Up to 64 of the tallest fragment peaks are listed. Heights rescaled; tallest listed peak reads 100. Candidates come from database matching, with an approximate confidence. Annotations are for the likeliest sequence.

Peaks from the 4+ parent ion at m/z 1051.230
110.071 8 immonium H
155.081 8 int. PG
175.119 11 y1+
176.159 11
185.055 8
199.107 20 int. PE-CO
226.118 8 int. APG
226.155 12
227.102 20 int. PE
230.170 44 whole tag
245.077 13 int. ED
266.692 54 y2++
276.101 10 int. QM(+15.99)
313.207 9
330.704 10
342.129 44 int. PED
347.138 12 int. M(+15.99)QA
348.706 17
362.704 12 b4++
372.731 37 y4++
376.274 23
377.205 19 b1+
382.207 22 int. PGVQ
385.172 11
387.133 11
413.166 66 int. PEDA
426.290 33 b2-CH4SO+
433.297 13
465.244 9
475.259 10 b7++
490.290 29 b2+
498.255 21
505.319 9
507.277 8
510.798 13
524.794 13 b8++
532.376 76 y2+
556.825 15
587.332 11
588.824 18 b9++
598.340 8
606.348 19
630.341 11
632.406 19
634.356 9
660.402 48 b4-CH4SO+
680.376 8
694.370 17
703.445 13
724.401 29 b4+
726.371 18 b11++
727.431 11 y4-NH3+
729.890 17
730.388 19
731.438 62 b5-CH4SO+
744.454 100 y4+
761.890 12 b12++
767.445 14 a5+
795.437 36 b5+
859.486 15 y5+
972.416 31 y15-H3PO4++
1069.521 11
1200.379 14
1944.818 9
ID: (+229.16)-M(+15.99)LPHAPGVQM(+15.99)QAIPEDAIPEES(+79.97)GDEDEDDPDK(+229.16)R
Assignment confidence: 90%
Modifications: a TMT 6/10/11-plex tag on the N-terminus, oxidation on M1, oxidation on M10, phosphorylation on S22 and a TMT 6/10/11-plex tag on K32
Formula: C167[13C]8H276N43[15N]2O68PS2
Cleavages seen: 13 of 32
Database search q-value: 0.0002
Organism: Homo sapiens
Neutral mass: 4200.891 Da
Stretches of unproven order: P3-H4, P6-G7, M10-Q11, I13-D28, P30-D31

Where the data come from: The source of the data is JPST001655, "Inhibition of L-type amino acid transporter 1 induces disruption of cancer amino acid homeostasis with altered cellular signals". The sample comes from Homo sapiens. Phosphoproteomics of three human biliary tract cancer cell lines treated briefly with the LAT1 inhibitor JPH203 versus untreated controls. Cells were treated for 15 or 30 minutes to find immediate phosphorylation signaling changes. Recorded for this sample: material: biliary tract cancer cells; strain: KKU-213; time: 30 min; extract: Fe(III)-IMAC phosphopeptide enrichment. The proteins had been digested by trypsin. Which instrument? Q Exactive.